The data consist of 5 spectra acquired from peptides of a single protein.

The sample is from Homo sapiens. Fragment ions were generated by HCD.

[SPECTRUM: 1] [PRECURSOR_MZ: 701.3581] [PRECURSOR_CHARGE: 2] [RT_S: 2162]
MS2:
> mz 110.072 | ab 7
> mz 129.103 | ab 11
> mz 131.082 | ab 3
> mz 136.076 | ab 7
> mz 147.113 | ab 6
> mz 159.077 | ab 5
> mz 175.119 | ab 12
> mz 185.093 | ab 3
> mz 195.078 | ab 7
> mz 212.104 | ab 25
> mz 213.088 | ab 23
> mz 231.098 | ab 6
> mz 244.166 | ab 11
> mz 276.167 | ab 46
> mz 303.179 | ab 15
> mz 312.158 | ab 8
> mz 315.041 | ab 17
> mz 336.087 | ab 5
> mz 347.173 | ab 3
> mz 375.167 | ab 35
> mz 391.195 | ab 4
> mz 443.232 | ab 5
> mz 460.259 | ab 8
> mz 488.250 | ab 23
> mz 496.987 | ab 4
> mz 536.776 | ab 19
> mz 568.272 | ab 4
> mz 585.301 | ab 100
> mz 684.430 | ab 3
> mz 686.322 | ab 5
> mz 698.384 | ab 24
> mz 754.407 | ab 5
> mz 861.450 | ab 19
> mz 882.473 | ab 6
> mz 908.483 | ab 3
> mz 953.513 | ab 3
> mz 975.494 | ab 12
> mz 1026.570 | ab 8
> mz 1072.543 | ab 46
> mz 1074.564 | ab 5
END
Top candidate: ETVPNYLPPDTR
Confidence: high
Assigned peaks: imm(Y) 136.076; y1 175.119; int. PN 212.104; b2-H2O 213.088; b2 231.098; y2 276.167; b3-H2O 312.158; int. PNY 375.167; y3 391.195; y4 488.250; y9++ 536.776; y5-NH3 568.272; y5 585.301; b6-H2O 686.322; y6 698.384; y7 861.450; y8 975.494; y9 1072.543

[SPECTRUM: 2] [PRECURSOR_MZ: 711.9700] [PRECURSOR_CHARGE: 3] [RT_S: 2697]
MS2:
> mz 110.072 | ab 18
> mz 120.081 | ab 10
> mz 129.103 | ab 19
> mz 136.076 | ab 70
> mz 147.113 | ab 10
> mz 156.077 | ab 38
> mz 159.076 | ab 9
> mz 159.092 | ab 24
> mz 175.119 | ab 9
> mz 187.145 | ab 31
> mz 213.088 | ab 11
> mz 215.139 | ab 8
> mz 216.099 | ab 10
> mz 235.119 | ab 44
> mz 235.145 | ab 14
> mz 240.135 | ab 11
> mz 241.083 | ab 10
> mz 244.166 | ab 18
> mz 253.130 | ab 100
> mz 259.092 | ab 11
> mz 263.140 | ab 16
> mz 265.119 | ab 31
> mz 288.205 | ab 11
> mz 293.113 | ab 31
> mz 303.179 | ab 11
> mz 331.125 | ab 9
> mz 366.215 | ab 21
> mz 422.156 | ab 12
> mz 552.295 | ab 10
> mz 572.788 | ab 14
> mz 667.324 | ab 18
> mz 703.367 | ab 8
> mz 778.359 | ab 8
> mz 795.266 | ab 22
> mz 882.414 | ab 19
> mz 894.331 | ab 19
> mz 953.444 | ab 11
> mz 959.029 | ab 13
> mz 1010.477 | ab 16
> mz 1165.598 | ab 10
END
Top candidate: YEEEEDVETGASQDWLPH
Confidence: high
Assigned peaks: imm(H) 110.072; imm(Y) 136.076; y1 156.077; int. TG 159.076; imm(W) 159.092; int. SQ 216.099; y2-H2O 235.119; int. EE-H2O 241.083; y2 253.130; int. EE 259.092; a2 265.119; b2 293.113; int. SQD 331.125; y3 366.215; b3 422.156; y4 552.295; y5 667.324; y6-NH3 778.359; b6 795.266; y7 882.414; b7 894.331; y8 953.444; y9 1010.477

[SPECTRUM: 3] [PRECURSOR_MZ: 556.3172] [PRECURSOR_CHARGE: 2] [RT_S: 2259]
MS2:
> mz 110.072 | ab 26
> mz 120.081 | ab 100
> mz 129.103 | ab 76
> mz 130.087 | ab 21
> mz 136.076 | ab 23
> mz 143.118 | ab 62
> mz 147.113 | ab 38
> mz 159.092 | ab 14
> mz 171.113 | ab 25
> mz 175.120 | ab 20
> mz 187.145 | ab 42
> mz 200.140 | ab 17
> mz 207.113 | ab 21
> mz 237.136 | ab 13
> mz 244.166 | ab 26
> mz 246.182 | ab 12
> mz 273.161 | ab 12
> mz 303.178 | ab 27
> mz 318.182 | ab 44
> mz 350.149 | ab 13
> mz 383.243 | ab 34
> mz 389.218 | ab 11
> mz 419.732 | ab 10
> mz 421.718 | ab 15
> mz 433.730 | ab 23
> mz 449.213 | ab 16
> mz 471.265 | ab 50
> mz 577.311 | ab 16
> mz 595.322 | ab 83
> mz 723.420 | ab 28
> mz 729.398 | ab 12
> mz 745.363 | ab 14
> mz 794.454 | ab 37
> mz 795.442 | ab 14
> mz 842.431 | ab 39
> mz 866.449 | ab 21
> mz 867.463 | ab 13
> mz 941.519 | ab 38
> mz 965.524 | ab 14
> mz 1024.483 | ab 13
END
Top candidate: GIFAKPDHVK
Confidence: high
Assigned peaks: imm(H) 110.072; imm(F) 120.081; y1-H2O 129.103; y1-NH3 130.087; a2 143.118; y1 147.113; b2 171.113; int. AK 200.140; int. HV 237.136; y2 246.182; b3 318.182; int. PDH 350.149; y3 383.243; b4 389.218; b8++ 433.730; int. PDHV 449.213; y8++ 471.265; y5-H2O 577.311; y5 595.322; y6 723.420; b7 729.398; y7 794.454; b8 866.449; y8 941.519; b9 965.524

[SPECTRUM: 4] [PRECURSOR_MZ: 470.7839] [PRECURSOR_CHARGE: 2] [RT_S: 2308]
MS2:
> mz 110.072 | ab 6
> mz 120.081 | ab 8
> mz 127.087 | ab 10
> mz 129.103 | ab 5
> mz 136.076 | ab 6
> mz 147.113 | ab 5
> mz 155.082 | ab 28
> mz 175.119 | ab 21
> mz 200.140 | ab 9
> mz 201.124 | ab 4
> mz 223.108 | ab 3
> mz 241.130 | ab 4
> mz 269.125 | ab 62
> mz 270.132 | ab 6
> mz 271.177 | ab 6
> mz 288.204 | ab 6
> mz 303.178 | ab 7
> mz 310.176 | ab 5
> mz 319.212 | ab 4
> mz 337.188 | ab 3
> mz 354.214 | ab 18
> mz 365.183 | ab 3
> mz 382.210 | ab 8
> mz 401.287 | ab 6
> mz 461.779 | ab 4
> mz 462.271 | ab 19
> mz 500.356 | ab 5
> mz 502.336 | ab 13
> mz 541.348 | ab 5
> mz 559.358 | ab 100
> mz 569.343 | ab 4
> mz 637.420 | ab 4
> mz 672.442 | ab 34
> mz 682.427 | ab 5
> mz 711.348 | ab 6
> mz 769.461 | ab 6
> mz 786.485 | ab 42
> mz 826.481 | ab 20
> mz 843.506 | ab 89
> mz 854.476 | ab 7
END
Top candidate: PGNLGTILR
Confidence: high
Assigned peaks: a2 127.087; b2 155.082; y1 175.119; a3 241.130; b3 269.125; y2-NH3 271.177; y2 288.204; a4 354.214; b4-NH3 365.183; b4 382.210; y3 401.287; prec-H2O++ 461.779; prec-NH3++ 462.271; y4 502.336; y5-H2O 541.348; y5 559.358; y6 672.442; y7-NH3 769.461; y7 786.485; y8-NH3 826.481; y8 843.506

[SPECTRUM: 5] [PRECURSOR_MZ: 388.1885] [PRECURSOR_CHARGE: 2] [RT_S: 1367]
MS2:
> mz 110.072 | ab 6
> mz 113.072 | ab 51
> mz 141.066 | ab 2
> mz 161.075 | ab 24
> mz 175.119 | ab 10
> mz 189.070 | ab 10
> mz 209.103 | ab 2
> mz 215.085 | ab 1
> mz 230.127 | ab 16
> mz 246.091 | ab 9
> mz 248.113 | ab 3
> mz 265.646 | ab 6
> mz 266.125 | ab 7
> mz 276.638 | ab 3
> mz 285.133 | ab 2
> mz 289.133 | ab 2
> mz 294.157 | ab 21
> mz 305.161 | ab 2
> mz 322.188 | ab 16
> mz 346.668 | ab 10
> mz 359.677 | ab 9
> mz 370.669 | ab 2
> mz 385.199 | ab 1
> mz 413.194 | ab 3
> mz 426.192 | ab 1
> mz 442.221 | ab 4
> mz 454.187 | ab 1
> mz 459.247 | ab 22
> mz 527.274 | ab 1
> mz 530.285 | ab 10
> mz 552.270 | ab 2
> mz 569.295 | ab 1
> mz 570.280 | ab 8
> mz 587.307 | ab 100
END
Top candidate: GMGAHFR
Confidence: high
Assigned peaks: imm(H) 110.072; a2 161.075; y1 175.119; b2 189.070; int. AH 209.103; b3 246.091; y4++ 265.646; int. GAH 266.125; int. HF 285.133; y5++ 294.157; y2-NH3 305.161; y2 322.188; y6++ 359.677; int. GAHF 413.194; a5 426.192; y3-NH3 442.221; b5 454.187; y3 459.247; y4 530.285; y5-NH3 570.280; y5 587.307

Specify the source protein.
rRNA methyltransferase 3, mitochondrial (MRM3, Q9HC36).

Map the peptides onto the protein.
GIFAKPDHVK (187-196), PGNLGTILR (220-228), GMGAHFR (256-262), ETVPNYLPPDTR (272-283), YEEEEDVETGASQDWLPH (319-336).

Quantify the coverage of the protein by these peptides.
In residues: 56 of 420, or 13%.